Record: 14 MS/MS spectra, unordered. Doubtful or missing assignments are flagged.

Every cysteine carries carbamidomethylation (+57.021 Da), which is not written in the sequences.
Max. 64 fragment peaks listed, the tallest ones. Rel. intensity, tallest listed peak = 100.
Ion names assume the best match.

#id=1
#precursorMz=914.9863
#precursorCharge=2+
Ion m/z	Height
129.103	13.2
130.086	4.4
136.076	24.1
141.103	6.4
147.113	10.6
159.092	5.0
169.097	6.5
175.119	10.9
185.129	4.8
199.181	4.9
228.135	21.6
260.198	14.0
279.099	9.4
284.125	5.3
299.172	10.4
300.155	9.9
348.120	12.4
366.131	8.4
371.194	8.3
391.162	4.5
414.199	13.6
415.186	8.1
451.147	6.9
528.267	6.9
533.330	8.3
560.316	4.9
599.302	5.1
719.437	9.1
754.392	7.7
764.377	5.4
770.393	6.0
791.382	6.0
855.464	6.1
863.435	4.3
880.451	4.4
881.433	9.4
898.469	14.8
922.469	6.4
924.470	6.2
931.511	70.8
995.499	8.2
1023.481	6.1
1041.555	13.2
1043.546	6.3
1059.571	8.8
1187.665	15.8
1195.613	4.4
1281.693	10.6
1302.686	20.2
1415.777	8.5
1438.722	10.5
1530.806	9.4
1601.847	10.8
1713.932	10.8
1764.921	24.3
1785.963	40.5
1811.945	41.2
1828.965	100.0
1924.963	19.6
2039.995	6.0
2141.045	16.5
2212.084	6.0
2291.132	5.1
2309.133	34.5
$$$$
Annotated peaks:
ion	m/z
y1	147.113
y2	260.198
y5	533.330
y7	719.437
y9	931.511
y10	1059.571
y11	1187.665
y12	1302.686
y13	1415.777
y14	1530.806
y15	1601.847
b2	228.135
b3	299.172
b4	414.199
b8	898.469
y1-H2O	129.103
y1-NH3	130.086
y10-H2O	1041.555
b8-H2O	880.451
b8-NH3	881.433
prec	1828.965
internal-IAD	300.155
internal-ADLD	415.186
Ranking:
  (carb)-AIADLDKQPDSVSSVLK - likely

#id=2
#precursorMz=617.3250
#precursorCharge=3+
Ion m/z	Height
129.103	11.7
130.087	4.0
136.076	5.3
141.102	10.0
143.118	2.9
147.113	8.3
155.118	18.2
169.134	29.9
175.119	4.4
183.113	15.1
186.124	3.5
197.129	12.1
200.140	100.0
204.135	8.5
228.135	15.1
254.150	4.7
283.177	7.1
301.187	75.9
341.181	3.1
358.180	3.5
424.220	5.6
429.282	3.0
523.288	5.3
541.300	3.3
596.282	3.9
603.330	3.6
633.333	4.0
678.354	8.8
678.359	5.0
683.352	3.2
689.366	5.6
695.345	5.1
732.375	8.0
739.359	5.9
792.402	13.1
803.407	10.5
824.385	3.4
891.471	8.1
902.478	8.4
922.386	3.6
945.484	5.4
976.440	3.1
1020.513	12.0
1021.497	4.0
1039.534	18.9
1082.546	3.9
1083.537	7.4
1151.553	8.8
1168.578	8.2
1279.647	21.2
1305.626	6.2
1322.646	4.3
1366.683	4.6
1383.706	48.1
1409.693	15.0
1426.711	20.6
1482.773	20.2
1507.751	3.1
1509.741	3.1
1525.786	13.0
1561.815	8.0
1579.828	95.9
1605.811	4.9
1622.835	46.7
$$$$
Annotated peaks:
ion	m/z
y1	147.113
y2	204.135
y3	301.187
y5	603.330
y6	732.375
y8	945.484
y9	1082.546
y13	1426.711
y14	1525.786
y15	1622.835
b2	228.135
y1-H2O	129.103
y1-NH3	130.087
y2-H2O	186.124
y3-H2O	283.177
y6-NH3^2+	358.180
y13-NH3	1409.693
y15-NH3	1605.811
y15-NH3^2+	803.407
a2	200.140
internal-PV-CO	169.134
internal-PV	197.129
internal-PVG	254.150
internal-PVGS	341.181
internal-PVGSTV	541.300
Ranking:
  NIPVGSTVHNVEMK(carb)PGK - possible

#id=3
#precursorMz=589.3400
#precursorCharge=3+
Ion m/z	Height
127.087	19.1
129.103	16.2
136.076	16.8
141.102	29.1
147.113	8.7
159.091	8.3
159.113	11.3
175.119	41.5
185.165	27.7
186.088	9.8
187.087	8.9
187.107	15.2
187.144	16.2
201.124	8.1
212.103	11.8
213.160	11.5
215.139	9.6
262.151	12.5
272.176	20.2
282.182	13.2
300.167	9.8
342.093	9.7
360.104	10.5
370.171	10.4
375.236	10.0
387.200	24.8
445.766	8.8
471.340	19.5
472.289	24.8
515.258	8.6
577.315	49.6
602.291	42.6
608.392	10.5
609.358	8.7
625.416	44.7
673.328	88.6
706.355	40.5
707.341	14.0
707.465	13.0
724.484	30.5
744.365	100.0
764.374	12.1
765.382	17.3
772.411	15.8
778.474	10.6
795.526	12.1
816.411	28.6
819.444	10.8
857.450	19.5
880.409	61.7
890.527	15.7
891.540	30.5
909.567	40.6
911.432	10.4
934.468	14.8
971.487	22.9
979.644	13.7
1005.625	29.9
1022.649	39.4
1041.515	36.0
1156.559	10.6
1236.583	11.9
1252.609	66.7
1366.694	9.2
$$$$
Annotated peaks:
ion	m/z
y1	175.119
y3	387.200
y4	515.258
y5	602.291
y6	673.328
y7	744.365
y8	857.450
y9	971.487
b5	625.416
b6	724.484
b7	795.526
b8	909.567
b9	1022.649
y3-NH3	370.171
b2-NH3^2+	127.087
b5-NH3	608.392
b6-NH3	707.465
b9-NH3	1005.625
internal-AN	186.088
Ranking:
  RLALK(carb)VANLAASQPDR - probable
Mass error: +1.3 ppm
Explained intensity: 42%
Source protein: Glycine--tRNA ligase beta subunit (glyS, A0AB37VI91)
Order not shown by the fragments: R1-K5, P14-D15

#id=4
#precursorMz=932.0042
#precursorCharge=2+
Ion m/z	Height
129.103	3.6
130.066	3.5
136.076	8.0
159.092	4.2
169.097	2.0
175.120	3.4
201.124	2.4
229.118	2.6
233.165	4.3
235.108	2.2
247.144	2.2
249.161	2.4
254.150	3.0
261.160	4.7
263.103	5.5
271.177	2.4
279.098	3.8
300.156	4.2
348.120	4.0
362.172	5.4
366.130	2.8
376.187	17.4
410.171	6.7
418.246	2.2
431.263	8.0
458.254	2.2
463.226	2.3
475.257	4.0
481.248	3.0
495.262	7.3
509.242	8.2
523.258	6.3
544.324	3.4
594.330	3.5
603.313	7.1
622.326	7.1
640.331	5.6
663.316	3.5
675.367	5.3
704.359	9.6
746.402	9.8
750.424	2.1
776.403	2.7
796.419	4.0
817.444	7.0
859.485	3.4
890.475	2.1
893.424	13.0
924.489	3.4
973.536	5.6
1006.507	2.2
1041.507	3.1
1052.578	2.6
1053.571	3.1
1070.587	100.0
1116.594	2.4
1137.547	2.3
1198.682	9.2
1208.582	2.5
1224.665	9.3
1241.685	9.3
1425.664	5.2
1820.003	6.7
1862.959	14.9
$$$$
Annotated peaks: none made
Ranking: none found

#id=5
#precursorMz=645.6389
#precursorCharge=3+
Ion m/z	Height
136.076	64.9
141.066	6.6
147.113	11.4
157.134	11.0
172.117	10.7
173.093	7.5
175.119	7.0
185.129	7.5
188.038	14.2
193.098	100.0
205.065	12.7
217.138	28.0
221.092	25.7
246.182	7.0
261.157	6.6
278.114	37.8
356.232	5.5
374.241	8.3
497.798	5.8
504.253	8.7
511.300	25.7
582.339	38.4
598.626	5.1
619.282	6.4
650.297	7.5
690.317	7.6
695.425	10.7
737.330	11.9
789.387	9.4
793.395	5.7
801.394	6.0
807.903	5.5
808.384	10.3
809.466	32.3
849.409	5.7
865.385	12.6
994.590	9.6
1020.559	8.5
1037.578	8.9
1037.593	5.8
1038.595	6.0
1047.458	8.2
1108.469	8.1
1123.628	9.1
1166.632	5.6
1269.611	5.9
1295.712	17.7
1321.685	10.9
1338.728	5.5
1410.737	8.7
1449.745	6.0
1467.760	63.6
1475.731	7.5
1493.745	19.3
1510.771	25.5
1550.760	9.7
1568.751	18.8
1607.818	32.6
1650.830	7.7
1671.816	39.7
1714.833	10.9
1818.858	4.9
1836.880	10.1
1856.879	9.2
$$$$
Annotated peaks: none made
Ranking: no peptide assigned

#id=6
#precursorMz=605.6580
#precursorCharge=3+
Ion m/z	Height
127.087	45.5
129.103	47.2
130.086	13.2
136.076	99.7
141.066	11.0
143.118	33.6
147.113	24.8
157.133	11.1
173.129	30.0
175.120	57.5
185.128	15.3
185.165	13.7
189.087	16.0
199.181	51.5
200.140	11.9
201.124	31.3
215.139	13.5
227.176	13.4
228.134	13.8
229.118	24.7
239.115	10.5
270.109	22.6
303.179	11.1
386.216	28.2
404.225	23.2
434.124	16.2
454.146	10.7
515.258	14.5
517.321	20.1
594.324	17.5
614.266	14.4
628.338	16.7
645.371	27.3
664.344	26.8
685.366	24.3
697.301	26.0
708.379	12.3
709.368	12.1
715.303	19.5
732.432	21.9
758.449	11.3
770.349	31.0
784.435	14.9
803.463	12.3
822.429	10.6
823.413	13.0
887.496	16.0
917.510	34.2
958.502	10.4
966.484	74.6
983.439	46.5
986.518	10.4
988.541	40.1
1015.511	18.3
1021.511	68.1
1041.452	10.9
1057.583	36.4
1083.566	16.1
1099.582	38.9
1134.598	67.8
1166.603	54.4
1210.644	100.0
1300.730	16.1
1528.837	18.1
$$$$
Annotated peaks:
ion	m/z
y1	147.113
y6	732.432
y7	803.463
y8	917.510
y9	988.541
y11^2+	594.324
y12	1300.730
y13^2+	708.379
y14	1528.837
y15^2+	822.429
b4	515.258
b5	628.338
b10	1083.566
y1-H2O	129.103
y1-NH3	130.086
y10-NH3	1099.582
b2-NH3	270.109
b11-H2O	1166.603
Ranking:
  K(carb)DLDLAQANATDQLKK - probable
Mass error: -0.7 ppm
Explained intensity: 25%
Source protein: ATP synthase subunit b (atpF, A0A144TNG0)
Order not shown by the fragments: A6-Q7, T11-K15

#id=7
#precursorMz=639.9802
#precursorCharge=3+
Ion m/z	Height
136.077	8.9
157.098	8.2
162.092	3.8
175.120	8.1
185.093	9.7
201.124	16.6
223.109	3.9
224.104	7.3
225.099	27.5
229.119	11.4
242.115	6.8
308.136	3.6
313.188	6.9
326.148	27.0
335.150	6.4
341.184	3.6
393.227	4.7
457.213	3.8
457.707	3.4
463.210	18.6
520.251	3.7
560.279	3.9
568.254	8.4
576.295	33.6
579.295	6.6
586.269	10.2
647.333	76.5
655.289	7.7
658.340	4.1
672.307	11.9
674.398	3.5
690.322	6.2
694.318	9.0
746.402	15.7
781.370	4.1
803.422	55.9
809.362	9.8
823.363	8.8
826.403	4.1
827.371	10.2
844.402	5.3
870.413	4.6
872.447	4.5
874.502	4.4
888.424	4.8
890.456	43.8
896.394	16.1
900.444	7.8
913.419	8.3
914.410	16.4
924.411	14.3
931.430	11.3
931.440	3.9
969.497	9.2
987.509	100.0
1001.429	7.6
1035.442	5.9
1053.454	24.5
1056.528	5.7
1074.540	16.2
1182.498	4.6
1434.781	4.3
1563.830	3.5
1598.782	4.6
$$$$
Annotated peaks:
ion	m/z
y1	175.120
y2	335.150
y3	463.210
y4	576.295
y5	647.333
y6	746.402
y7	803.422
y8	890.456
y9	987.509
y10	1074.540
b2	225.099
b3	326.148
b5	586.269
b7	844.402
b8	931.430
y8-H2O	872.447
y9-H2O	969.497
y10-H2O	1056.528
b3-H2O	308.136
b5-H2O	568.254
b6-H2O	655.289
b7-NH3	827.371
b8-H2O	913.419
b8-NH3	914.410
b8-H2O^2+	457.213
b8-NH3^2+	457.707
internal-GV	157.098
internal-SP	185.093
internal-PSG-H2O	224.104
internal-PSG	242.115
internal-ALQ	313.188
internal-PSGV	341.184
immonium Y	136.077
Ranking:
  SHTPYSK(carb)SPSGVALQCR - probable
Mass error: +1.3 ppm
Explained intensity: 72%
Source protein: Cytidine deaminase (cdd, A0AA42QXZ8)
Order not shown by the fragments: S1-H2, P4-Y5, S6-K7

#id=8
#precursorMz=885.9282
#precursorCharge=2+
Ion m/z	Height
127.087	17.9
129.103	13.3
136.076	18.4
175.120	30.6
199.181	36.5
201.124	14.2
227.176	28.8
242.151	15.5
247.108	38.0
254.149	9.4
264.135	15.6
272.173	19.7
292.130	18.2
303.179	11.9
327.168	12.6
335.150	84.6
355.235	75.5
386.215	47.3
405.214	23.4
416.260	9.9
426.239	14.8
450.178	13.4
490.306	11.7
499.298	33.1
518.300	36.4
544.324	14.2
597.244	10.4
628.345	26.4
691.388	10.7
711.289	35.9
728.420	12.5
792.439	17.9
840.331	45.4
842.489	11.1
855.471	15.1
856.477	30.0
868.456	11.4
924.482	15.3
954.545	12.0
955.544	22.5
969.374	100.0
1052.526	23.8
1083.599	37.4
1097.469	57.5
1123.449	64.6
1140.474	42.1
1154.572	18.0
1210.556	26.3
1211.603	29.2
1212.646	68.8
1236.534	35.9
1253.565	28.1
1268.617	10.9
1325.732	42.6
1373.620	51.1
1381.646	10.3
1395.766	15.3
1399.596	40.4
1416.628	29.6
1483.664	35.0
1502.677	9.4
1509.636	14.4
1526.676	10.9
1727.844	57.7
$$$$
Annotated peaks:
ion	m/z
y1	175.120
y2	335.150
y3	450.178
y4	597.244
y5	711.289
y6	840.331
y7	969.374
y8	1140.474
y9	1253.565
y10	1416.628
b2	227.176
b3	355.235
b4	518.300
y8-NH3	1123.449
y9-NH3	1236.534
y10-NH3	1399.596
y11-H2O	1526.676
a2	199.181
a4	490.306
internal-LQ	242.151
internal-QY-CO	264.135
internal-QY	292.130
internal-LQY	405.214
immonium Y	136.076
Ranking:
  LLQYIK(carb)EENFDCR - probable
Mass error: +0.7 ppm
Explained intensity: 47%
Source protein: ATP-dependent RNA helicase SrmB (srmB, A0A7H8UE11)
Order not shown by the fragments: none

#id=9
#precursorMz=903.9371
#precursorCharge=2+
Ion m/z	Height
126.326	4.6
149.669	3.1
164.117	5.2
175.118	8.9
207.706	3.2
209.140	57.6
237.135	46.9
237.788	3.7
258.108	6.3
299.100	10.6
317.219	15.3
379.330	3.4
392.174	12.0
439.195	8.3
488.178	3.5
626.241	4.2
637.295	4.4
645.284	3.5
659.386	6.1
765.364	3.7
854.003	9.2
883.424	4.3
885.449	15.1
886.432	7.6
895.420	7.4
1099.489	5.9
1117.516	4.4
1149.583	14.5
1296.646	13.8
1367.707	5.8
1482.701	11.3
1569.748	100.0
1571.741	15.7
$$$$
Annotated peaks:
ion	m/z
y1	175.118
y10	1149.583
y11	1296.646
y12	1367.707
y13	1482.701
y14	1569.748
b2	237.135
b4	439.195
a2	209.140
internal-EQ	258.108
Ranking:
  HVSDAFEQTSETISVR at M+1 - probable
Explained intensity: 64%
Source protein: Chromosome partition protein MukF (mukF, A0A6S5JVX3)
Order not shown by the fragments: H1-V2, E7-V15

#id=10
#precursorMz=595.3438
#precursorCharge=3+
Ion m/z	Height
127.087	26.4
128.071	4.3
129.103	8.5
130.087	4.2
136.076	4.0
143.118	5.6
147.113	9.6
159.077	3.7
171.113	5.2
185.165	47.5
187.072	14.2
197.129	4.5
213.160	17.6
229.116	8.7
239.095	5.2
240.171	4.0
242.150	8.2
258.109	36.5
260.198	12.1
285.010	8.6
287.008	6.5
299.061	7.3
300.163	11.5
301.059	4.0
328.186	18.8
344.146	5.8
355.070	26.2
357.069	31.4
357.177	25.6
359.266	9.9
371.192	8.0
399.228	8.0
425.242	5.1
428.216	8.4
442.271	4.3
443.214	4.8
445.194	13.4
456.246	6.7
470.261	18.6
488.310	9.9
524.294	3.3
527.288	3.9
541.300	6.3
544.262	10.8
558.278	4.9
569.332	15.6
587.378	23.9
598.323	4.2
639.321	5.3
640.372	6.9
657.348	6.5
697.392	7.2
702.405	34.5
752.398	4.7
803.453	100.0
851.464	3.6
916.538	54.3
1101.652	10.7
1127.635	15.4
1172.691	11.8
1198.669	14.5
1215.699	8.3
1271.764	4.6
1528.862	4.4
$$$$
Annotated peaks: none made
Ranking: unidentified

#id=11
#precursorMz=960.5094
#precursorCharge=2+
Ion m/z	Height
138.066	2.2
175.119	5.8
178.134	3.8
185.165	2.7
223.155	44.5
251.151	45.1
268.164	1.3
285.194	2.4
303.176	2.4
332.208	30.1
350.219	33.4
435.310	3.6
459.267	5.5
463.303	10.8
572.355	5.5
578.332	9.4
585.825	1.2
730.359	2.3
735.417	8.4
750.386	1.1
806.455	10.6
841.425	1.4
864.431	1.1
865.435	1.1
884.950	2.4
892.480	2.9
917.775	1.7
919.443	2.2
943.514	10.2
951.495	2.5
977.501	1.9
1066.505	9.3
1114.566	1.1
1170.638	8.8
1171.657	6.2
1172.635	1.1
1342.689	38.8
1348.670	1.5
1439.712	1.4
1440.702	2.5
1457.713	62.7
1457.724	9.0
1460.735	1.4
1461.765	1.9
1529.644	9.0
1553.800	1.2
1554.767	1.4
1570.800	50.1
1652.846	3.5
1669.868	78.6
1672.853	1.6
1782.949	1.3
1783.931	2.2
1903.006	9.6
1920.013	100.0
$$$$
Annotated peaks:
ion	m/z
y1	175.119
y2	303.176
y4	459.267
y5	572.355
y6	735.417
y7	806.455
y8	943.514
y10	1170.638
y10^2+	585.825
y12	1342.689
y13	1457.713
y14	1570.800
y15	1669.868
y16	1782.949
b2	251.151
b3	350.219
b4	463.303
b5	578.332
b7	750.386
b8	864.431
b9	977.501
b10	1114.566
b12	1348.670
b13	1461.765
y13-H2O	1439.712
y13-NH3	1440.702
y15-NH3	1652.846
b3-H2O	332.208
a2	223.155
a4	435.310
prec-H2O^2+	951.495
prec	1920.013
b8 isotope	865.435
y10 isotope	1171.657
y16 isotope	1783.931
Ranking:
  HIVIN(deam)GDNLHAYLGVQR - confident
Mass error: +1.5 ppm
Explained intensity: 90%
Order not shown by the fragments: G6-D7, G14-V15

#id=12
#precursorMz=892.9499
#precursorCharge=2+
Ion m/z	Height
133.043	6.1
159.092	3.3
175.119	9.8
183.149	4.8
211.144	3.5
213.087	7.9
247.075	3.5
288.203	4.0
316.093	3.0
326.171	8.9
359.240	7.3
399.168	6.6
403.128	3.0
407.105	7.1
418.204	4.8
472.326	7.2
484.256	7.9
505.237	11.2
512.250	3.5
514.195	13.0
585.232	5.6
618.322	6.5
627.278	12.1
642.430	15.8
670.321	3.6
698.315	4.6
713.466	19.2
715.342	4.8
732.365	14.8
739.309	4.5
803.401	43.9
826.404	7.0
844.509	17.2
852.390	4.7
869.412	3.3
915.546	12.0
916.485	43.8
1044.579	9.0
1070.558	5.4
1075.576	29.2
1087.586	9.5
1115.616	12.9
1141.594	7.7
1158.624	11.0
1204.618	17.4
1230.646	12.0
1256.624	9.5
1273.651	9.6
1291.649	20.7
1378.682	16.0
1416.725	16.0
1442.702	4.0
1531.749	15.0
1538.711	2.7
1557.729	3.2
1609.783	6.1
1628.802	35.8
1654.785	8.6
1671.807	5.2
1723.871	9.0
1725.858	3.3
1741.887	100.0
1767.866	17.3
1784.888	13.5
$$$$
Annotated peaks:
ion	m/z
y1	175.119
y4	418.204
y5	505.237
y6	618.322
y7	732.365
y8	803.401
y9	916.485
y10	1087.586
y11	1158.624
y12	1273.651
y15	1671.807
b2	211.144
b3	326.171
b4	512.250
b5	627.278
b6	698.315
b7	869.412
y7-NH3	715.342
y10-NH3	1070.558
y11-NH3	1141.594
y12-NH3	1256.624
y13-NH3	1442.702
y14-NH3	1557.729
y15-NH3	1654.785
b7-NH3	852.390
a2	183.149
a4	484.256
a6	670.321
prec	1784.888
internal-PDW	399.168
internal-PDWD	514.195
internal-PDWDA	585.232
immonium W	159.092
Ranking:
  LPDWDAK(carb)IANLSGGER - probable
Mass error: -0.0 ppm
Explained intensity: 41%
Source protein: Energy-dependent translational throttle protein EttA (ettA, A0AB37VCY0)
Order not shown by the fragments: G13-E15

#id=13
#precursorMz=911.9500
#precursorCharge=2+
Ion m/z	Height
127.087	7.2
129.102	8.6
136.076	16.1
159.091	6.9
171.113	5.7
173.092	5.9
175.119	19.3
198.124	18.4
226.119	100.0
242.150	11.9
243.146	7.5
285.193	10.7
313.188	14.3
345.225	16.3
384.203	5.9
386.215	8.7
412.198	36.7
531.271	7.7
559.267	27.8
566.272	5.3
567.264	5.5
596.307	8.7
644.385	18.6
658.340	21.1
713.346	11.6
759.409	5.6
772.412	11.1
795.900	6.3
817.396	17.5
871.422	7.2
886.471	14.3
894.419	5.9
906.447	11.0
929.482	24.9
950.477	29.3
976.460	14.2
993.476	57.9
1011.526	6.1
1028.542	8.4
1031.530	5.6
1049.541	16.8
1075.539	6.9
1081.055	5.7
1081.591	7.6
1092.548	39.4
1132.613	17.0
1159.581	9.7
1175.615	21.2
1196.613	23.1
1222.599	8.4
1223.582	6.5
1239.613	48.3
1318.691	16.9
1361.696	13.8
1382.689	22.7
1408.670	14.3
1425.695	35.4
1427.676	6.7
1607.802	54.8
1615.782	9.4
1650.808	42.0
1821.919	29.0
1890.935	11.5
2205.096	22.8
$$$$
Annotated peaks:
ion	m/z
y1	175.119
y3	345.225
y5	644.385
y6	759.409
y7	906.447
y8	993.476
y9	1092.548
y10	1239.613
y11	1425.695
y11^2+	713.346
y13	1650.808
b2	173.092
y8-CH4SO	929.482
y8-NH3	976.460
y9-CH4SO	1028.542
y10-CH4SO	1175.615
y10-NH3	1222.599
y11-CH4SO	1361.696
y11-NH3	1408.670
y13-NH3^2+	817.396
b5-H2O	566.272
a3	242.150
internal-PQW	412.198
internal-PQWF	559.267
internal-PQWFV	658.340
immonium W	159.091
y10-NH3 isotope	1223.582
Ranking:
  ATPQWFVSM(ox)DQK(carb)GLR - probable
Mass error: +1.2 ppm
Explained intensity: 49%
Source protein: Isoleucine--tRNA ligase (ileS, A0A7H8U9I7)
Order not shown by the fragments: A1-T2, P3-Q4, Q11-K12, G13-L14

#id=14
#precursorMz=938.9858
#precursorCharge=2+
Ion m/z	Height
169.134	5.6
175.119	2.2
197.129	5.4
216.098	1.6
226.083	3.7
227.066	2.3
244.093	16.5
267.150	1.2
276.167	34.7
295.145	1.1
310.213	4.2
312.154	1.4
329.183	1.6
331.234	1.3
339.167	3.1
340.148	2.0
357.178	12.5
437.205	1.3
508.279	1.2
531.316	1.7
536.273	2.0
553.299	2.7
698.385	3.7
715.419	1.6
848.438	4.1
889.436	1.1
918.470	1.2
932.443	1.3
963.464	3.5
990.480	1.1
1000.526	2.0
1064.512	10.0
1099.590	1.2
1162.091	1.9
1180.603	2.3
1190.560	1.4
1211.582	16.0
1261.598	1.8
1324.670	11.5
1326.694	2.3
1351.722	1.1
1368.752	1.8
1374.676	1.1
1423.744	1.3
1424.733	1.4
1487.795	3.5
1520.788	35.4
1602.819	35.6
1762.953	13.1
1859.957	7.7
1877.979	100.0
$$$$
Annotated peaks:
ion	m/z
y3	331.234
y5	531.316
y8	848.438
y9	963.464
y10	1064.512
y11	1211.582
y12	1324.670
y13	1423.744
y14	1520.788
b2	244.093
b3	357.178
b5	553.299
b2-H2O	226.083
b2-NH3	227.066
b3-H2O	339.167
b3-NH3	340.148
b4-NH3	437.205
b5-NH3	536.273
a2	216.098
a3	329.183
internal-IPV	310.213
y13 isotope	1424.733
Ranking:
  QDIPVLFTDSTEAEAIK - probable
Mass error: +5.6 ppm
Explained intensity: 37%
Source protein: UDP-glucose 6-dehydrogenase (ugd, A0A7H8UG15)
Order not shown by the fragments: Q1-D2, S10-E12, A13-E14, A15-K17

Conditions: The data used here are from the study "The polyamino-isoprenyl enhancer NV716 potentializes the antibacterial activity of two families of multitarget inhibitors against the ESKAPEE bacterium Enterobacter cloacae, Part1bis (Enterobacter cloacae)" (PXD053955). Origin (species): Enterobacter cloacae. Proteolytic enzyme: trypsin. The data come from Q Exactive Plus. Peaks come from MaxQuant's processed lists, in which most multiply charged fragments are given as 1+.